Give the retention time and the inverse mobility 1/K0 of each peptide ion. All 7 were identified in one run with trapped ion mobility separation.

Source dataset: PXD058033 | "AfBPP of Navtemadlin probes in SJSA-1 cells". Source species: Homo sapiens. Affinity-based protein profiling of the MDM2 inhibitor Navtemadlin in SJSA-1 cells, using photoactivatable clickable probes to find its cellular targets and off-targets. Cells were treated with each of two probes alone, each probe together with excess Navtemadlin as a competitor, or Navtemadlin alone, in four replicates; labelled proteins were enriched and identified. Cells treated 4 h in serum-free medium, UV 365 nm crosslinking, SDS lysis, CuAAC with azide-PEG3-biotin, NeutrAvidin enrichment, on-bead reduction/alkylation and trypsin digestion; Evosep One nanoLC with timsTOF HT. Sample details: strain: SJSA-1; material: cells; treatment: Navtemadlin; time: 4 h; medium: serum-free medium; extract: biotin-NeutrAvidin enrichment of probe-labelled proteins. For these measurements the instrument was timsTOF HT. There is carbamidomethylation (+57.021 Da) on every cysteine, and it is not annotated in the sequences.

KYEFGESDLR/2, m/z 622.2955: 7.8 min, 1/K0 0.998
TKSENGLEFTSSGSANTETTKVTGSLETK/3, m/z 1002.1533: 9.3 min, 1/K0 1.063
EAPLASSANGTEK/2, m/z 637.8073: 4.2 min, 1/K0 0.943
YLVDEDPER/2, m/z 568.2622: 7.3 min, 1/K0 0.902
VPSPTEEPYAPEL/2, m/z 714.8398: 14.2 min, 1/K0 1.043
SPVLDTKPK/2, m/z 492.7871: 4.2 min, 1/K0 0.902
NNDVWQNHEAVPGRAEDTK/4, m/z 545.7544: 6.7 min, 1/K0 0.902